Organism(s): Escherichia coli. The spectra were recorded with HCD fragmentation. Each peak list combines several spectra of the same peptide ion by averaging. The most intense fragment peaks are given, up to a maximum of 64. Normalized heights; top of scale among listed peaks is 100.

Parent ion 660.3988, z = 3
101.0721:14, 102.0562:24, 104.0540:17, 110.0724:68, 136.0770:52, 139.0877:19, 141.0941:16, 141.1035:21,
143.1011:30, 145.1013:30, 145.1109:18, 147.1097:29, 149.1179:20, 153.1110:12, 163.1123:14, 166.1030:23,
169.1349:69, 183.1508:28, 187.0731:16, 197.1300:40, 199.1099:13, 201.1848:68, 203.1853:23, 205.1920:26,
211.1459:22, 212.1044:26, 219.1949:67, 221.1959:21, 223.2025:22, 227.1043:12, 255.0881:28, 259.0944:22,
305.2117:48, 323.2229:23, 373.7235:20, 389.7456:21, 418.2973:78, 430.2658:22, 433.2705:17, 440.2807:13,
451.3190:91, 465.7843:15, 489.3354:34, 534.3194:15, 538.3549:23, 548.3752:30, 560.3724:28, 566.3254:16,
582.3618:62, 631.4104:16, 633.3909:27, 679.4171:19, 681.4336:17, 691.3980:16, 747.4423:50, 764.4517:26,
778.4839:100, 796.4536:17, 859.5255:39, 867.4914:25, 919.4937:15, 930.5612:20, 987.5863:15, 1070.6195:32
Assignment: [+304.2054]-IAAADIAGTLPVMK[+304.2054] (prob. 99%)
Modifications: an iTRAQ 8-plex tag on the N-terminus and an iTRAQ 8-plex tag on K14
Chemical formula: C75[13C]14H155N21[15N]2O24S
Intensity explained: 33%
Cleavages seen: 11 of 13
Organism: Escherichia coli
Stretches of unproven order: D5-I6, T9-L10
Marked peaks:
101.0721:14 unknown, 102.0562:24 unknown, 104.0540:17 immonium M, 110.0724:68 unknown, 136.0770:52 unknown, 139.0877:19 unknown, 141.0941:16 unknown, 141.1035:21 unknown,
143.1011:30 unknown, 145.1013:30 unknown, 145.1109:18 unknown, 147.1097:29 unknown, 149.1179:20 unknown, 153.1110:12 unknown, 163.1123:14 unknown, 166.1030:23 unknown,
169.1349:69 unknown, 183.1508:28 unknown, 187.0731:16 unknown, 197.1300:40 unknown, 199.1099:13 unknown, 201.1848:68 unknown, 203.1853:23 unknown, 205.1920:26 unknown,
211.1459:22 unknown, 212.1044:26 unknown, 219.1949:67 unknown, 221.1959:21 unknown, 223.2025:22 unknown, 227.1043:12 unknown, 255.0881:28 unknown, 259.0944:22 unknown,
305.2117:48 tag ion, 323.2229:23 unknown, 373.7235:20 unknown, 389.7456:21 y4^2+, 418.2973:78 b1, 430.2658:22 unknown, 433.2705:17 unknown, 440.2807:13 unknown,
451.3190:91 y1, 465.7843:15 unknown, 489.3354:34 b2, 534.3194:15 unknown, 538.3549:23 unknown, 548.3752:30 unknown, 560.3724:28 b3, 566.3254:16 unknown,
582.3618:62 y2, 631.4104:16 b4, 633.3909:27 unknown, 679.4171:19 unknown, 681.4336:17 y3, 691.3980:16 unknown, 747.4423:50 unknown, 764.4517:26 unknown,
778.4839:100 y4, 796.4536:17 unknown, 859.5255:39 b6, 867.4914:25 unknown, 919.4937:15 unknown, 930.5612:20 b7, 987.5863:15 b8, 1070.6195:32 b9-18